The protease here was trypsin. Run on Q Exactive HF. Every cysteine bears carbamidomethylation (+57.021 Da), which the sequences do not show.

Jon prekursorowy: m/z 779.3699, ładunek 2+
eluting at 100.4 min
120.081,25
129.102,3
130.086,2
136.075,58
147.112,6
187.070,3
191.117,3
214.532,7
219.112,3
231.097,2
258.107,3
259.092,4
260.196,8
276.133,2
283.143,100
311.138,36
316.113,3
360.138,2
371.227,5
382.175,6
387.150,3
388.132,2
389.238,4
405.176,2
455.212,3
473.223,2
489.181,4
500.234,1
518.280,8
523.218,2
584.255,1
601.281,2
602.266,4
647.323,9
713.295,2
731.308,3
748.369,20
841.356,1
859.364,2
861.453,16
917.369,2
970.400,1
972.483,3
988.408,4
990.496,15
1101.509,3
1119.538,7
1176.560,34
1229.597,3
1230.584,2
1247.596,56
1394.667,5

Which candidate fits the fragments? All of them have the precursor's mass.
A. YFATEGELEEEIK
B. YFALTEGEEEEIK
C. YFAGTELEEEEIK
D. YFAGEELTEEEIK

D, YFAGEELTEEEIK.

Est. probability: 0.99
Labelled peaks: immonium F at 120.081, y1-H2O at 129.102, y1-NH3 at 130.086, immonium Y at 136.075, y1 at 147.112, GE internal at 187.070, FA-CO internal at 191.117, FA internal at 219.112, TE internal at 231.097, AGE internal at 258.107, EE internal at 259.092, y2 at 260.196, FAG internal at 276.133, a2 at 283.143, b2 at 311.138, GEE internal at 316.113, TEE internal at 360.138, y3-H2O at 371.227, b3 at 382.175, AGEE internal at 387.150, EEE internal at 388.132, y3 at 389.238, FAGE internal at 405.176, EELT internal at 473.223, TEEE internal at 489.181, y4 at 518.280, y5 at 647.323, y6 at 748.369, y7 at 861.453, y8-H2O at 972.483, y8 at 990.496, y9 at 1119.538, y10 at 1176.560, y11-H2O at 1229.597, y11 at 1247.596, y12 at 1394.667